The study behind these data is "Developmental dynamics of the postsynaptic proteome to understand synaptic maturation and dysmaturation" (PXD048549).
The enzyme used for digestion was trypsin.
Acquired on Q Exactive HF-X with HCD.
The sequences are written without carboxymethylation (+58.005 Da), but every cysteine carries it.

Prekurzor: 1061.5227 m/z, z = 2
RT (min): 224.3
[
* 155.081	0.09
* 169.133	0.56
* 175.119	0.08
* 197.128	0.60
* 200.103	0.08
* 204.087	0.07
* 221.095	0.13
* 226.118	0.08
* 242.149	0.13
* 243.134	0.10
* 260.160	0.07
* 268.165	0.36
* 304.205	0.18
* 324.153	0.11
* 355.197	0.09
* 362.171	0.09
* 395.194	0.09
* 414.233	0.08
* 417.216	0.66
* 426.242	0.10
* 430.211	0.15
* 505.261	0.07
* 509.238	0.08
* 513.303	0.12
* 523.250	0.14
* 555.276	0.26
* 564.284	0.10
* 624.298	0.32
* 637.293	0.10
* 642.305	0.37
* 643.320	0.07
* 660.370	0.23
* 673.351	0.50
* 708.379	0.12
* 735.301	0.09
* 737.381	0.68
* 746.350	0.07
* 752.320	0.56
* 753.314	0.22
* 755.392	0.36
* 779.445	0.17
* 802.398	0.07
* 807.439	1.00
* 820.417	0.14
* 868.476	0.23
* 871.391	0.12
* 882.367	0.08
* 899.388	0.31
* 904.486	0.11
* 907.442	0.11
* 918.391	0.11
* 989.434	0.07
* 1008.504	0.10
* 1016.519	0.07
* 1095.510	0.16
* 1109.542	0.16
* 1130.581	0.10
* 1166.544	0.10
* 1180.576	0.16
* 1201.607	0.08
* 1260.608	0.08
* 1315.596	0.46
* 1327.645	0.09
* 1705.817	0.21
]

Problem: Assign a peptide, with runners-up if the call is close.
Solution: KAVDVFFPPEAQNDFPVAM [secure, 99%]

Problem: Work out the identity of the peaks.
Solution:
221.10 y2
268.17 int(PVA)
324.15 int(PPE)
362.17 int(DVF)
395.19 int(PPEA)
414.23 b4
417.22 y4
509.24 int(DVFF)
513.30 b5
523.25 int(PPEAQ)
564.28 y5
637.29 int(PPEAQN)
660.37 b6
779.45 a7
807.44 b7
904.49 b8
1130.58 b10
1315.60 y12
1705.82 b15

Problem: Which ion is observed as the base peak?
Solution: m/z 807.439 is due to b7, that is, the first 7 residues (KAVDVFF), charge 1+.